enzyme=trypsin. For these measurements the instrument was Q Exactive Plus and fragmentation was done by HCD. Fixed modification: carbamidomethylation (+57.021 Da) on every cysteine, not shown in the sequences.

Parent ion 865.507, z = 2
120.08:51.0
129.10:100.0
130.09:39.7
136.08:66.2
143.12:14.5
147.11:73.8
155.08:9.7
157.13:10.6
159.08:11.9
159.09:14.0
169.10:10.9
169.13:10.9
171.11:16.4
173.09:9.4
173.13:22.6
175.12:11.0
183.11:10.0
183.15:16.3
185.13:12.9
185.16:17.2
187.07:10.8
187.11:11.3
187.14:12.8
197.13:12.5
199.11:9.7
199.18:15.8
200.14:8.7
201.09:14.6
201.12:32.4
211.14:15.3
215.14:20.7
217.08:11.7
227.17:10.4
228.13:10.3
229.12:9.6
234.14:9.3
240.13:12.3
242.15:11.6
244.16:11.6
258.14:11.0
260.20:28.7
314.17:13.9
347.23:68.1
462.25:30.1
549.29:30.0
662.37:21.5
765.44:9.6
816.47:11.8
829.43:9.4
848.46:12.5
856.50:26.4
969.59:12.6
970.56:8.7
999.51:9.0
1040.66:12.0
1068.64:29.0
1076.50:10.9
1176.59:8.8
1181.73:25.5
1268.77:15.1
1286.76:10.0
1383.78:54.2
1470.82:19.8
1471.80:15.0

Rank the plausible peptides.
- VTGLIRELSVLSDSLK, probability 99%

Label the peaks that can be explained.
y1-H2O 129.10; y1-NH3 130.09; internal-GL-CO 143.12; y1 147.11; internal-TG 159.08; internal-SV-H2O 169.10; internal-GL 171.11; a2 173.13; b2-H2O 183.11; internal-SV 187.11; internal-LI-CO 199.18; b2 201.12; internal-LI 227.17; b3-H2O 240.13; b3 258.14; y2 260.20; y3 347.23; y4 462.25; y5 549.29; y6 662.37; y14 2+ 765.44; y8 848.46; p-H2O 2+ 856.50; b10 1068.64; b11 1181.73; b13 1383.78; b14 1470.82

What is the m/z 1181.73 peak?
The identity of the m/z 1181.73 peak is b11: the first 11 residues (VTGLIRELSVL), charge 1+.

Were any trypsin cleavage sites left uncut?
1 skipped, after R6.

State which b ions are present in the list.
b2, b3, b10, b11, b13 and b14.

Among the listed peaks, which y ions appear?
y1, y2, y3, y4, y5, y6, y8 and y14.